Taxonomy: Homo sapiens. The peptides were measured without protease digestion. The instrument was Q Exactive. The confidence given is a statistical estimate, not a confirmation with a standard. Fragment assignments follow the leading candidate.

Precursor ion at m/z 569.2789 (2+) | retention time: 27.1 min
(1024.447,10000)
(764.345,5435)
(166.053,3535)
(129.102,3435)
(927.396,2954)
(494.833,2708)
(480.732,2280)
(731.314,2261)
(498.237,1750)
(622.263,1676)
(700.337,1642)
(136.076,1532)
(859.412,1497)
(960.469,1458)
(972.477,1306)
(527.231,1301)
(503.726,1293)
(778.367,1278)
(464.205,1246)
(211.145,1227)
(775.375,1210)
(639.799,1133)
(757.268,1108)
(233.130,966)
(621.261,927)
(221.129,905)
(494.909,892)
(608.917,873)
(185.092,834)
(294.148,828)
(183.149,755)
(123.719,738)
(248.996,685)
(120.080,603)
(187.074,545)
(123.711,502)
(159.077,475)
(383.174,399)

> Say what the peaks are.
120.080 imm(F)
136.076 imm(Y)
166.053 y1
183.149 a2
211.145 b2
294.148 y2
464.205 y7(2+)
498.237 y4
503.726 y8-18(2+)
700.337 y6-64
731.314 int PYHEGF
764.345 y6
927.396 y7
972.477 b8
1024.447 y8

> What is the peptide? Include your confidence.
IPYHEGFKM[Oxidation]
Confidence in the match: secure

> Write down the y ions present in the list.
y1, y2, y4, y6, y7 and y8.

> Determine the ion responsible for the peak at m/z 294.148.
The m/z 294.148 peak is y2, meaning the last 2 residues (KM), charge 1+.

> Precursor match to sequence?
The calculated m/z comes out at 569.2735, for an error of +9.5 ppm.